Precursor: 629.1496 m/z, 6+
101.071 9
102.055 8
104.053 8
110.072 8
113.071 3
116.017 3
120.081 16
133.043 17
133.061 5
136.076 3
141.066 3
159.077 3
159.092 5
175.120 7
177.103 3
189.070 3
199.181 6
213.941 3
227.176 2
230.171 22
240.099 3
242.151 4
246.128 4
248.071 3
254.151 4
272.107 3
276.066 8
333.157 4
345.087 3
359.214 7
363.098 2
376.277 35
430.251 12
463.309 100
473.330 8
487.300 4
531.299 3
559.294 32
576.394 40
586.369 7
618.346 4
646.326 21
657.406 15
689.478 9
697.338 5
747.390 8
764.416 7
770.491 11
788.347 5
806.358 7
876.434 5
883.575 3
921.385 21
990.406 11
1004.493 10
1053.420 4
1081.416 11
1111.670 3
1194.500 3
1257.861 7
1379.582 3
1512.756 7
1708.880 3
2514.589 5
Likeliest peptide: (tmt)-EAESC(cam)DC(cam)LQGFQLTHSLGGGTGSGMGTLLISK(tmt)
Chance of being right: 0.70
Other possibilities: (tmt)-EAESC(cam)DC(cam)LQGFQLTHSLGGGTGSGMGTLLLSK(tmt) (0.15)
Mass alone cannot separate the I and L versions.
Peak labels, assuming the first:
  463.309 y2
  576.394 y3
  376.277 y1
  559.294 b3
  230.171 intact tag
  921.385 b6
  646.326 b4
  133.043 imm(C(cam))
  120.081 imm(F)
  430.251 b2
  1081.416 b7
  689.478 y4
  101.071 imm(Q)
  104.053 imm(M)
  276.066 int(C(cam)D)
  102.055 imm(E)
  110.072 imm(H)
  806.358 b5
  359.214 b1
  199.181 int(LL-28)
  788.347 b5-18
  333.157 int(QGF)
  242.151 int(LQ)
  1053.420 a7
  159.077 int(GT)
  248.071 int(SC(cam))
  1379.582 b10
  345.087 int(SC(cam)D-18)
  1194.500 b8
  141.066 int(GT-18)
  189.070 int(GM)
  531.299 a3
  227.176 int(LL)
  363.098 int(SC(cam)D)

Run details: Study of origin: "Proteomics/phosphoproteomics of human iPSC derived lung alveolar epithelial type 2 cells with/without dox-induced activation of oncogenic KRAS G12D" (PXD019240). organism=Homo sapiens. Recorded for this sample: strain: iPSC line with NKX2-1 GFP and SFTPC tdTomato reporters; material: iPSC-derived alveolar epithelial type 2 cells; genotype: doxycycline-inducible KRAS G12D in AAVS1; extract: whole proteome; tmt mix: doxycycline vs vehicle. Cleaved with trypsin. The experiment used Q Exactive HF-X as its mass spectrometer. Fragments with a clear isotope pattern were recalculated as singly charged ions.